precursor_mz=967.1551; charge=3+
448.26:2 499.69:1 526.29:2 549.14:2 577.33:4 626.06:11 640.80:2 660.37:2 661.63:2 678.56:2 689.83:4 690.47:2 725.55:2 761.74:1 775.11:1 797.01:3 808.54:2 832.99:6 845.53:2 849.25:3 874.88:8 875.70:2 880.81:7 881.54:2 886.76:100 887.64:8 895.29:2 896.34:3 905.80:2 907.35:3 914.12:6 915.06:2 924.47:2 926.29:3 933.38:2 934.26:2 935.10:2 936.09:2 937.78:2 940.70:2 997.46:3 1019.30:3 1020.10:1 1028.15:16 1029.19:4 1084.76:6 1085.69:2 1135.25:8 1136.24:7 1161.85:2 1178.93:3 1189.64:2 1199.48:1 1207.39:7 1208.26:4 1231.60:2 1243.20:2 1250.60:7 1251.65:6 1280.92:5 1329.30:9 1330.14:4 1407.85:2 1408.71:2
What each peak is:
b5-H2O: 526.29
y11++: 577.33
y12++: 626.06
y14++: 689.83
y15++: 725.55
y26+++: 886.76
y18++: 914.12
y8: 926.29
y9: 997.46
y20++: 1028.15
y21++: 1084.76
y22++: 1135.25
y24++: 1207.39
y12: 1250.60
y12 isotope: 1251.65
y25++: 1280.92
y26++: 1329.30
Possible sequences: {"ELPFGSTLS[+27.9949]LYDVAGAPGVAADLSHIDR": "85%"}
Chemical formula: C129H199N33O43; Cleavages seen: 13 of 27; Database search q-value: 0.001; Order not fixed by the main ion series: E1-L2, G5-S6, S9-L10, Y11-V13, G15-A16, G18-V19, A21-R28

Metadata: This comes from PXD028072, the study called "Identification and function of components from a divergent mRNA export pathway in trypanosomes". Sample source (organism): Trypanosoma cruzi Dm28c. Sample details: strain: Dm28c; treatment: pull-down bait TcSub2. The digest was prepared with trypsin. Acquisition was done on LTQ Orbitrap XL ETD. Low-resolution MS/MS; allow 0.5 m/z on fragment masses.